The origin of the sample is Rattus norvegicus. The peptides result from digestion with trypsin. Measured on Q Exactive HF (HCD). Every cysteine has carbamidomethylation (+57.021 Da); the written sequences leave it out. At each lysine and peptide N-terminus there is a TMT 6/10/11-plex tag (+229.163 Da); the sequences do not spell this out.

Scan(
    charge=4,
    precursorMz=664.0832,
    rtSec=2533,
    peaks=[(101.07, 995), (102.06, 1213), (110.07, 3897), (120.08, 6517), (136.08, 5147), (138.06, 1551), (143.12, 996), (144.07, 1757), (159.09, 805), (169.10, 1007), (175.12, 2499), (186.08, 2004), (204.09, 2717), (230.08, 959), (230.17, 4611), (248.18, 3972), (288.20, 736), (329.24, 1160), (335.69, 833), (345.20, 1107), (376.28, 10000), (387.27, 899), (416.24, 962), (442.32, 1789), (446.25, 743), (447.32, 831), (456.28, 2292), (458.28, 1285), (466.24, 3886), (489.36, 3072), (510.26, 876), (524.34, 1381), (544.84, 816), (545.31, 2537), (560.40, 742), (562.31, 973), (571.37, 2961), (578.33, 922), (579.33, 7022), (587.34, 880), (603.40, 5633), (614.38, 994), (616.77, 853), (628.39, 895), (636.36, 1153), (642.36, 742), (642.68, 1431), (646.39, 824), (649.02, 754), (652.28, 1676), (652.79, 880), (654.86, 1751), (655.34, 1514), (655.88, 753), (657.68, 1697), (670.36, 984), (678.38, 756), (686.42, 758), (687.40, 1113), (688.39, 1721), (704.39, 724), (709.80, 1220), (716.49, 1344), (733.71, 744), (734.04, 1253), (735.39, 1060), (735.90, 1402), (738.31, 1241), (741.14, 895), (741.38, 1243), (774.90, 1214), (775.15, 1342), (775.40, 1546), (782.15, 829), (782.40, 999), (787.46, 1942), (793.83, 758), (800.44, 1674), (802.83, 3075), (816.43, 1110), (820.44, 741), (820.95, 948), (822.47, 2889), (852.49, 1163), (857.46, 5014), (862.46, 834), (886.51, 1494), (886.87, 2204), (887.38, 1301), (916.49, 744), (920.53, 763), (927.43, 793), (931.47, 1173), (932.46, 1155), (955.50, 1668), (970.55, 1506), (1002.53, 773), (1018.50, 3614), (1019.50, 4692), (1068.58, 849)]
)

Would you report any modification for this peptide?
Yes, this peptide carries oxidation on M7 and deamidation on N11.

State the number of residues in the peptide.
20 residues long.

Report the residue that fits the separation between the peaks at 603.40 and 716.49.
The interval measures 113.09 and matches leucine or isoleucine (L/I), residue mass 113.08.

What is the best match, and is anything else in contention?
CEHDGVM(+15.99)TGAN(+0.98)GEVSFINIK
Estimated probability: 0.98

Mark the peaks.
102.06 imm E, 110.07 imm H, 120.08 imm F, 230.17 whole tag, 376.28 y1, 489.36 y2, 603.40 y3, 616.77 b9^2, 652.28 b10^2, 709.80 b11^2, 716.49 y4, 738.31 b12^2, 793.83 b13-H2O^2, 802.83 b13^2, 886.87 b15-H2O^2, 927.43 b6

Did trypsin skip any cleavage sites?
Missed cleavages: none.

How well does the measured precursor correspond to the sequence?
The computed m/z is 664.0805; the error is therefore +4.1 ppm.

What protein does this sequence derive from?
Eukaryotic translation initiation factor 3 subunit D (Eif3d, Q6AYK8), residues 375 to 394; it is shared, with other genes numbering 1.

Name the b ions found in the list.
b6, b9, b10, b11, b12 and b13.